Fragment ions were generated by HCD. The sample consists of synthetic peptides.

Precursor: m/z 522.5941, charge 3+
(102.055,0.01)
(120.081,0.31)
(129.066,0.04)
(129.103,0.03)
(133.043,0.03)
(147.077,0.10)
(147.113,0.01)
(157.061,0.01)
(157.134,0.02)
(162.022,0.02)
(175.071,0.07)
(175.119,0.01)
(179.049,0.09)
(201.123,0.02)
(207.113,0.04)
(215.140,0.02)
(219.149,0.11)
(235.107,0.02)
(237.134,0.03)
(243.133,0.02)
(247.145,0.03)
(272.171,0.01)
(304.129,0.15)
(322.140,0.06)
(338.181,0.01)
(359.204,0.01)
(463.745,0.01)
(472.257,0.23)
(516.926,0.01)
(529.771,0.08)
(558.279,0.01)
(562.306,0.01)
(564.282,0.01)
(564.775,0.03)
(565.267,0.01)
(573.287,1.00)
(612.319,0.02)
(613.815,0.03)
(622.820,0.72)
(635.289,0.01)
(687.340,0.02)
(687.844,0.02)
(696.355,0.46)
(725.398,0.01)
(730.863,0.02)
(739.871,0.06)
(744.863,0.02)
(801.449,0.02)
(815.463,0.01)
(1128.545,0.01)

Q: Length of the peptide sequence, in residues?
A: 14 residues.

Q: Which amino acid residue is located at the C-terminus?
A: Arginine [R].

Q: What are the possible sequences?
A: SSFVSDNSLNRSPR [0.99]

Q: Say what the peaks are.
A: 175.12 [y1+]; 272.17 [y2+]; 359.20 [y3+]; 472.26 [y8++]; 529.77 [y9++]; 573.29 [y10++]; 622.82 [y11++]; 696.36 [y12++]; 739.87 [y13++]; 175.07 [b2+]; 322.14 [b3+]; 612.32 [y5-NH3+]; 463.75 [y8-NH3++]; 1128.55 [y10-NH3+]; 564.28 [y10-H2O++]; 564.78 [y10-NH3++]; 613.82 [y11-H2O++]; 687.84 [y12-NH3++]; 730.86 [y13-H2O++]; 157.06 [b2-H2O+]; 304.13 [b3-H2O+]; 147.08 [a2+]; 201.12 [internal-SL]; 207.11 [internal-SF-CO]; 219.15 [internal-FV-CO]; 235.11 [internal-SF]; 247.15 [internal-FV]; 120.08 [Imm-F]